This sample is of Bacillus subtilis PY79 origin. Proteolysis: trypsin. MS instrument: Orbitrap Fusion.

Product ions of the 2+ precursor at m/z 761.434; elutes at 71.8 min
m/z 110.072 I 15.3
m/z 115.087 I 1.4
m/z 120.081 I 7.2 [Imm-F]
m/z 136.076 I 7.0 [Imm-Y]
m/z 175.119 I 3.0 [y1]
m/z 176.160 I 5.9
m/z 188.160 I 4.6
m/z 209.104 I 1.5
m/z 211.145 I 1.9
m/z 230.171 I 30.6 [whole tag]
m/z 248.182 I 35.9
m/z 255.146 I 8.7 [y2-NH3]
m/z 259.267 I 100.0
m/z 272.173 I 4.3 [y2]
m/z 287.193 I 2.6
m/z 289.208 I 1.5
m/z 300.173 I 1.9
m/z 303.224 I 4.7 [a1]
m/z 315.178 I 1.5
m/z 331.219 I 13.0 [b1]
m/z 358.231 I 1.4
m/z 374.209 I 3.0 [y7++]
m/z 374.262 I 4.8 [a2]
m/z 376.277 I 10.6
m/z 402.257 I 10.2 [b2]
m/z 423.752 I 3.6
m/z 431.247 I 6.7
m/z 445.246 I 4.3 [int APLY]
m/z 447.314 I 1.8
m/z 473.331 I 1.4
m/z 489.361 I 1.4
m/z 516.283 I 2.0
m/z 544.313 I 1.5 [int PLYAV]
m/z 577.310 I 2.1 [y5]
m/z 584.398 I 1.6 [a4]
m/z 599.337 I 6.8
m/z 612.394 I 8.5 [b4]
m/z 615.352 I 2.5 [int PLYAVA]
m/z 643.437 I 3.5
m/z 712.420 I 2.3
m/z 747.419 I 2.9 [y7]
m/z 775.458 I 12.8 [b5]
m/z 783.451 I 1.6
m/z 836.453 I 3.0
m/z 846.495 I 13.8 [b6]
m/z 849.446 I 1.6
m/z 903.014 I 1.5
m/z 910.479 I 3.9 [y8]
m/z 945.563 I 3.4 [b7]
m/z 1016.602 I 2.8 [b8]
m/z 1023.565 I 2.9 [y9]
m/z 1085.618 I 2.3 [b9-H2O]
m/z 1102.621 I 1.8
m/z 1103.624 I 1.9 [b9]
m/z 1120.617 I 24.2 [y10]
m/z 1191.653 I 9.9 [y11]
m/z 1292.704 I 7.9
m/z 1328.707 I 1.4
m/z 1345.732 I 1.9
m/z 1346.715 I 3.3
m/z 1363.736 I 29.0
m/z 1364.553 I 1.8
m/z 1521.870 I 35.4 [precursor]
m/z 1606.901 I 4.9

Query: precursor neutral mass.
It is 1520.853 Da, since (m/z − 1.00728) × 2 gives that value.

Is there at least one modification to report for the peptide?
Yes, this peptide has a TMT 6/10/11-plex tag on the N-terminus.

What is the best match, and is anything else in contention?
[+229.1629]-TAPLYAVASFPR
Match confidence: very strong, 99%
Alternative assignments: none close

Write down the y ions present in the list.
y1, y2, y5, y7, y8, y9, y10 and y11.

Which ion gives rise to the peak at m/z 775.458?
You are looking at b5 at m/z 775.458, which corresponds to the first 5 residues (TAPLY), charge 1+.

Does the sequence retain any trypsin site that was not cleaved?
Missed cleavages: none.